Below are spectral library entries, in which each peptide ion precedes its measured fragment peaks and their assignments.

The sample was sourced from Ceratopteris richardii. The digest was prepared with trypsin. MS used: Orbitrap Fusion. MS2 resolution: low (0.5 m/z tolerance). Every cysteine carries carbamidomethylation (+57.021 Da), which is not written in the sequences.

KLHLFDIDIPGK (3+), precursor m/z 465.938
207.0 145
297.8 124
301.2 513 y3
306.3 261
320.3 494 b5^2+
321.6 220 y6^2+
369.3 505
377.7 446 b6^2+
379.3 191 b3 or y7^2+
414.3 470 y4
415.3 219
420.4 212
434.2 716 b7^2+
436.4 306
444.9 151
448.1 396
450.2 145
451.2 197
452.8 279 y8^2+
454.2 601
456.6 437
457.6 290
459.4 221
460.3 179
483.3 355
492.0 999 b8^2+
529.3 921 y5
530.3 217 y5 isotope
548.3 270 b9^2+
549.3 130
577.4 131
591.0 233
591.7 130
634.6 180 y11^2+
642.4 300 y6
698.3 495
737.3 155
754.4 176 b6
757.3 608 y7
758.3 179 y7 isotope
Assignment confidence: near certain